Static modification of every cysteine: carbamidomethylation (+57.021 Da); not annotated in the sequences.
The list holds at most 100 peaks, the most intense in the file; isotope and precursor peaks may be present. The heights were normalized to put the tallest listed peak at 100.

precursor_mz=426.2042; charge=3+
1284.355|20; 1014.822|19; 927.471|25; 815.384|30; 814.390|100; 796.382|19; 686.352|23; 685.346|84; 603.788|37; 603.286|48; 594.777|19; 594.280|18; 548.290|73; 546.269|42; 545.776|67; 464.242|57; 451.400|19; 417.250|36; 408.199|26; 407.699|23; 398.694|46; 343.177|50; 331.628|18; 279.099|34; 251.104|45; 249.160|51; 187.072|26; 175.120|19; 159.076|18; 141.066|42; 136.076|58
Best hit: ADYLEHMLER
Confidence: 99%
Also possible: n/a
Bonds covered: 8 of 9 | Protein: UvrABC system protein A (uvrA, A0A0D8FX64) | Position in protein: 320-329 | Protein's organism: Ferrimicrobium acidiphilum | Observed mass: 1275.591 Da | Order not fixed by the main ion series: L8-E9
Fragment ions: 814.390 y6, 685.346 y5, 548.290 y4, 545.776 y8 2+, 136.076 immonium Y, 464.242 y7 2+, 343.177 y5 2+, 603.286 y9 2+, 398.694 y6-H2O 2+, 251.104 internal DY-CO, 603.788 y9 2+ isotope, 417.250 y3, 279.099 internal DY, 187.072 b2, 927.471 y7, 686.352 y5 isotope, 407.699 y6 2+, 594.777 y9-NH3 2+, 796.382 y6-H2O, 175.120 y1, 594.280 y9-H2O 2+, 159.076 a2

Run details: Source organism: Ferrimicrobium acidiphilum DSM 19497. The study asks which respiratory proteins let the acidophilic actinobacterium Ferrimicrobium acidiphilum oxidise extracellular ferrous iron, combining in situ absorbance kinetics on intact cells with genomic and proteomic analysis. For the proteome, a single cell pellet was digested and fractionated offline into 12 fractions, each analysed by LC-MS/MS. Experimental condition: strain: DSM 19497; material: cells. Protein digestion was performed with trypsin. Fragmentation: HCD; instrument: Orbitrap Fusion.